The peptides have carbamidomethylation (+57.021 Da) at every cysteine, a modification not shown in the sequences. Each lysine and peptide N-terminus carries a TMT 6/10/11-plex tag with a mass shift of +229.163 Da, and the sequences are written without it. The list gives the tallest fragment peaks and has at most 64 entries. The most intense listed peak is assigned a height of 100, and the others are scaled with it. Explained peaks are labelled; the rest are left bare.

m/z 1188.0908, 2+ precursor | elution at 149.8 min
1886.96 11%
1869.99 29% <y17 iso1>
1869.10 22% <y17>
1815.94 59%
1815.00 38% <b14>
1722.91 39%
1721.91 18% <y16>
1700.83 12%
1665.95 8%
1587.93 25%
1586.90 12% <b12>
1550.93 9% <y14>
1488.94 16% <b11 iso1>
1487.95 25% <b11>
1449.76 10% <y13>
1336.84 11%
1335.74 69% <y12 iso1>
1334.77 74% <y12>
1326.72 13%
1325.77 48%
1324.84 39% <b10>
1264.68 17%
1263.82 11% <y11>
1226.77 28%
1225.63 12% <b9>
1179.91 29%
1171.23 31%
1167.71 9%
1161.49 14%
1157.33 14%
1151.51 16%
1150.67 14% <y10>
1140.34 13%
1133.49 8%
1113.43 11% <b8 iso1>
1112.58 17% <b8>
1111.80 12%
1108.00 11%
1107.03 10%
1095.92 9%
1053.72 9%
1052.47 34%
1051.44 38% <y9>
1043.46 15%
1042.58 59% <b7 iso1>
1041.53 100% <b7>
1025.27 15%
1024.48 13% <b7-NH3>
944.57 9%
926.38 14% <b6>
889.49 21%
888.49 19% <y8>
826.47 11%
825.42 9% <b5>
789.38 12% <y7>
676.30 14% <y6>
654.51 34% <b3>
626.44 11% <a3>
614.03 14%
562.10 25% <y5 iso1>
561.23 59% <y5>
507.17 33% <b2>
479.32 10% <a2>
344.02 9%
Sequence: NYFGNTDALVYVIDAADER
Assignment confidence: high
Mods: only the fixed ones; Elemental formula: C103[13C]4H160N25[15N]O35; Calculated monoisotopic mass: 2374.1644 Da; Cleavages seen: 12 of 18; From protein: ADP-ribosylation factor 1 (PAPYR_255, A0ABQ8UV91); Location: 79-97; Order taken from the database: N1-Y2, G4-N5, A15-R19

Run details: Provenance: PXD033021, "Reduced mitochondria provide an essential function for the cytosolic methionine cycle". Origin (species): Paratrimastix pyriformis. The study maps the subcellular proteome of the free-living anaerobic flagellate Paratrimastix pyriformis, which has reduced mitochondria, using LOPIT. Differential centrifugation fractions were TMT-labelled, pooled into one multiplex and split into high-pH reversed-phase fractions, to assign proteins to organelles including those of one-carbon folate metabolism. Digestion: trypsin. Instrument: Orbitrap Fusion, CID. MS2 resolution: low (0.5 m/z tolerance).